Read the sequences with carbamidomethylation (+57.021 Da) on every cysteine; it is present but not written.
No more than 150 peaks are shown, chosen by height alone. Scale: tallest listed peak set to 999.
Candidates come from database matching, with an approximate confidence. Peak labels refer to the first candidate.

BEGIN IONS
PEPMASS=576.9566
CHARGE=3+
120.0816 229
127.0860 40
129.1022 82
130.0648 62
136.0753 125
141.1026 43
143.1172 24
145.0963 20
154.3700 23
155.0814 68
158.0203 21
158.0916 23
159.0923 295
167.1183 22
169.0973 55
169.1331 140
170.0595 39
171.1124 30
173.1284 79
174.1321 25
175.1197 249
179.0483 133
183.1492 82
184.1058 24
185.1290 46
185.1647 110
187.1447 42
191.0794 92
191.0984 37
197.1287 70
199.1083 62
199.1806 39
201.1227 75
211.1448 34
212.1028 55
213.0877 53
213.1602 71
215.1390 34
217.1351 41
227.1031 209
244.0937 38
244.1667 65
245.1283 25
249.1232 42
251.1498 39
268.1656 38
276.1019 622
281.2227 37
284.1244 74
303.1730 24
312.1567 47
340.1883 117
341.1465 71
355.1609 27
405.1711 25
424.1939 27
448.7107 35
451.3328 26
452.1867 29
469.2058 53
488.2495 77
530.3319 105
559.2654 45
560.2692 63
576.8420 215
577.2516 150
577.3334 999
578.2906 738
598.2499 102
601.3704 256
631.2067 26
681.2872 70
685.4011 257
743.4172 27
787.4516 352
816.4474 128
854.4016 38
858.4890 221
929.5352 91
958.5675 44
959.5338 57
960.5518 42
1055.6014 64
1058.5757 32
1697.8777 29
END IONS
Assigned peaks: y1 +R = 175.1197, y4 +EIL = 530.3319, y5 +A = 601.3704, y6 +W = 787.4516, y7 +A = 858.4890, y8 +T = 959.5338, b2 +PA = 169.0973, b3 +D = 284.1244, b4 +A = 355.1609, b5 +N = 469.2058, b6 +E = 598.2499, y1-NH3 = 158.0916, b7-H2O = 681.2872, a2 = 141.1026, imm. W = 159.0923
Match: PADANETATAWAEILR, very high, 99%
Modifications: none | Elemental formula: C75H117N21O26 | Protein: Transketolase (tkt, A0ABY3Z9W4) | Organism: Streptomyces rimosus

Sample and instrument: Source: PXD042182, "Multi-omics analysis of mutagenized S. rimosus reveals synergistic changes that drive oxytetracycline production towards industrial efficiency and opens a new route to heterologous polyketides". Taxon: Streptomyces rimosus subsp. rimosus. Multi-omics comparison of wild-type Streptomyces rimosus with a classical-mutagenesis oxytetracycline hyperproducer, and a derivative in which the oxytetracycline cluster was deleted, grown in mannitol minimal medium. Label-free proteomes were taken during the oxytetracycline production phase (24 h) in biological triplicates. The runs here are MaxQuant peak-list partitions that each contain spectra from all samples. Sample details: material: cells. For digestion, trypsin was used. What were the spectra measured on? Q Exactive HF. Where isotope peaks gave a fragment's charge, it was converted to its singly charged m/z.